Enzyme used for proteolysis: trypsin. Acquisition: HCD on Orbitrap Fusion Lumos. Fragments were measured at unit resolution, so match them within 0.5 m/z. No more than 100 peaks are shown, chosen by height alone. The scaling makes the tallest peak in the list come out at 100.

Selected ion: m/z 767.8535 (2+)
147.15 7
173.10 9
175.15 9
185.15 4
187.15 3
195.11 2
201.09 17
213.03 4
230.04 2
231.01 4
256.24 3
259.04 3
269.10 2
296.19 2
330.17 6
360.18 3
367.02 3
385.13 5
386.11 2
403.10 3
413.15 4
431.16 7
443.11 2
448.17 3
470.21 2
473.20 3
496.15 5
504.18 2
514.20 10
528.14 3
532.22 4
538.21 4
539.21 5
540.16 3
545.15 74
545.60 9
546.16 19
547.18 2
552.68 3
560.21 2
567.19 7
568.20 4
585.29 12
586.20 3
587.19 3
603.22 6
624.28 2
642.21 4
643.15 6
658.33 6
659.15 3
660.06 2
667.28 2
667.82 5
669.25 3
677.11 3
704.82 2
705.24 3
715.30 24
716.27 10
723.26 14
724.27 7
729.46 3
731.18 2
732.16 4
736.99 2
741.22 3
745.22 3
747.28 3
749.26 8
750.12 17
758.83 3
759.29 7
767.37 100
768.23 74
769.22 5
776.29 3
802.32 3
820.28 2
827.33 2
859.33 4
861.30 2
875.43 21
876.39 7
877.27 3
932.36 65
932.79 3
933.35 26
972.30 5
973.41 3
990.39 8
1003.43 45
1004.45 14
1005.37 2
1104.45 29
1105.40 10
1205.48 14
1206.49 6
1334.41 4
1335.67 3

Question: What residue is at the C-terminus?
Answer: Arginine, i.e. R.

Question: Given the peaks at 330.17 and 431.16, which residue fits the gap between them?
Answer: Observed 100.99, residue mass 101.05, matched to threonine (T).

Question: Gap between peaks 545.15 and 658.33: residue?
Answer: Observed difference: 113.18. Matching residue: leucine or isoleucine (L/I). Residue mass: 113.08.

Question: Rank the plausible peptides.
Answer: AEETTAGC(+57.02)GLPC(+57.02)LR - 0.99

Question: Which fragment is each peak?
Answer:
m/z 173.10: a2
m/z 175.15: y1
m/z 201.09: b2
m/z 330.17: b3
m/z 403.10: a4
m/z 413.15: b4-H2O
m/z 431.16: b4
m/z 448.17: y3
m/z 504.18: a5
m/z 514.20: b5-H2O
m/z 532.22: b5
m/z 545.15: y4
m/z 552.68: y10++
m/z 585.29: b6-H2O
m/z 603.22: b6
m/z 642.21: b7-H2O
m/z 658.33: y5
m/z 659.15: y5 isotope
m/z 667.82: y12++
m/z 715.30: y6
m/z 716.27: y6 isotope
m/z 723.26: y13-H2O++
m/z 758.83: precursor-H2O++
m/z 802.32: b8-H2O
m/z 820.28: b8
m/z 859.33: b9-H2O
m/z 875.43: y7
m/z 876.39: y7 isotope
m/z 932.36: y8
m/z 972.30: b10-H2O
m/z 973.41: b10-H2O isotope
m/z 990.39: b10
m/z 1003.43: y9
m/z 1004.45: y9 isotope
m/z 1104.45: y10
m/z 1105.40: y10 isotope
m/z 1205.48: y11
m/z 1206.49: y11 isotope

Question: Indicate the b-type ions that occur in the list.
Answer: b2, b3, b4, b5, b6, b8 and b10.

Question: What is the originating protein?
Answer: Signal peptide, CUB and EGF-like domain-containing protein 3 (Scube3, Q66PY1), residues 560 to 573.